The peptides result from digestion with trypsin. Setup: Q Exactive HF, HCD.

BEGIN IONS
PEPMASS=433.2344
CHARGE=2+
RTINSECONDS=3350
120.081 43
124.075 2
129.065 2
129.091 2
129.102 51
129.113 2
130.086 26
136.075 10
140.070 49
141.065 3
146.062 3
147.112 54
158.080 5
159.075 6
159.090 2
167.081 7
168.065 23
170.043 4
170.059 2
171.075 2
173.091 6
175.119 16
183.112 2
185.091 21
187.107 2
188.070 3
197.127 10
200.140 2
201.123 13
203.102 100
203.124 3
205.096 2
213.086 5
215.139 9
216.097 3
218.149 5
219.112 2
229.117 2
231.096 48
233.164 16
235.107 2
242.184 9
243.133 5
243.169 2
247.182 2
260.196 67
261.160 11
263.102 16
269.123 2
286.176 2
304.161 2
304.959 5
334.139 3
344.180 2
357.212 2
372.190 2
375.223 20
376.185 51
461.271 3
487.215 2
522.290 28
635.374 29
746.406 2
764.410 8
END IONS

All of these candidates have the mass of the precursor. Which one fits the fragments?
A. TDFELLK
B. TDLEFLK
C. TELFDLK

Final answer: C, TELFDLK.

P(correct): 99%
Peak assignments:
immonium F: 120.081
y1-H2O: 129.102
y1-NH3: 130.086
y1: 147.112
int(DL-CO): 201.123
a2: 203.102
b2-H2O: 213.086
int(EL-CO): 215.139
int(DL): 229.117
b2: 231.096
int(LF-CO): 233.164
int(FD-CO): 235.107
y2-H2O: 242.184
int(EL): 243.133
y2-NH3: 243.169
y2: 260.196
int(LF): 261.160
int(FD): 263.102
b3: 344.180
y3-H2O: 357.212
y3: 375.223
int(LFD): 376.185
y4: 522.290
y5: 635.374
y6-H2O: 746.406
y6: 764.410